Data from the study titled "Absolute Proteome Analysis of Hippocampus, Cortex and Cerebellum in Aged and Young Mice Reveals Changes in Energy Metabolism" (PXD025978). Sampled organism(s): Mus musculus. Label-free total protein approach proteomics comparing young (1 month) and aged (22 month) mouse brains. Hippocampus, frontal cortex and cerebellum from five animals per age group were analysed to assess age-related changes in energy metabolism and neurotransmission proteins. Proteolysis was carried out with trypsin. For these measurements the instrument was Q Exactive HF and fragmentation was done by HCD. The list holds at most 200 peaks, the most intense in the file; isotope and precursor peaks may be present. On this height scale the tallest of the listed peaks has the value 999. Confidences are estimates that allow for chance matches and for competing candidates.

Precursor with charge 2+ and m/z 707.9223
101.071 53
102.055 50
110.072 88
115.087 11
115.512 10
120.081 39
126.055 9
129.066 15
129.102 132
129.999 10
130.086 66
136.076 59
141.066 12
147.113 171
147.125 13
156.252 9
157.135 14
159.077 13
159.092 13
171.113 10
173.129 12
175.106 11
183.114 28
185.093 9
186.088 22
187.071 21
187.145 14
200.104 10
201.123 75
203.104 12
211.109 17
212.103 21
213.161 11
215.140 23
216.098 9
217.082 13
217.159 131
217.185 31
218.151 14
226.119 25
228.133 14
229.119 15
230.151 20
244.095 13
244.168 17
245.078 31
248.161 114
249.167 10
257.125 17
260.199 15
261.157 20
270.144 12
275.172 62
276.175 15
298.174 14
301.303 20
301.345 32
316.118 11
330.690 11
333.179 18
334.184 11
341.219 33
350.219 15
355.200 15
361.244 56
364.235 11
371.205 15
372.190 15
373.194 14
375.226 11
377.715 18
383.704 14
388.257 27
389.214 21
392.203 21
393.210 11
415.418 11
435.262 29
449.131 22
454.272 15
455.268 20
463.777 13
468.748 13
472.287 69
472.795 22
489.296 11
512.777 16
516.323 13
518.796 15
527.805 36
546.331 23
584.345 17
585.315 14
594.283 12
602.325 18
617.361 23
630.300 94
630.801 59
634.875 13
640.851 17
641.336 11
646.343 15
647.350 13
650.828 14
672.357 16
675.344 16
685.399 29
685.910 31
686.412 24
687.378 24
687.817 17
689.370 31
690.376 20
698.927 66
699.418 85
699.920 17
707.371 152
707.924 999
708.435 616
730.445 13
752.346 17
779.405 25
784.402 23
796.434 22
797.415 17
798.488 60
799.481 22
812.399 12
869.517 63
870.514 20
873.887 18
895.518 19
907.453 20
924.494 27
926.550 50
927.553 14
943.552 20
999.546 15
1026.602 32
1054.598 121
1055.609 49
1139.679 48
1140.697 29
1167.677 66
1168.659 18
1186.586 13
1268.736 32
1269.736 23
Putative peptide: TTLRGGVLAGQLTK
Conf.: confident
Modified residues: none; Chemical formula: C61H111N19O19; Monoisotopic mass: 1413.8304 Da; Mass error: -0.2 ppm; Cleavages seen: 9 of 13; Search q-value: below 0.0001; From protein: Lysophosphatidic acid phosphatase type 6 (Acp6, Q8BP40); Organism: Mus musculus; Precursor neutral mass: 1413.830 Da
Labelled peaks: 101.07 imm Q, 129.10 y1-H2O, 130.09 y1-NH3, 147.11 y1, 175.11 a2, 185.09 b2-H2O, 203.10 b2, 230.15 y2-H2O, 248.16 y2, 257.13 AGQ internal, 298.17 b3-H2O, 341.22 GVLA internal, 361.24 y3, 435.26 b9 2+, 454.27 b4-H2O, 455.27 b4-NH3, 463.78 b10 2+, 472.29 b4, 489.30 y4, 518.80 b11-H2O 2+, 527.81 b11 2+, 546.33 y5, 584.35 b12 2+, 617.36 y6, 634.88 b13 2+, 685.40 b7, 698.93 prec-H2O 2+, 699.42 prec-NH3 2+, 699.92 prec-NH3 2+ isotope, 707.92 prec 2+, 730.45 y7, 798.49 b8, 869.52 b9, 870.51 b9 isotope, 926.55 b10, 927.55 b10 isotope, 943.55 y10, 1026.60 a11, 1054.60 b11, 1055.61 b11 isotope, 1167.68 b12, 1268.74 b13, 1269.74 b13 isotope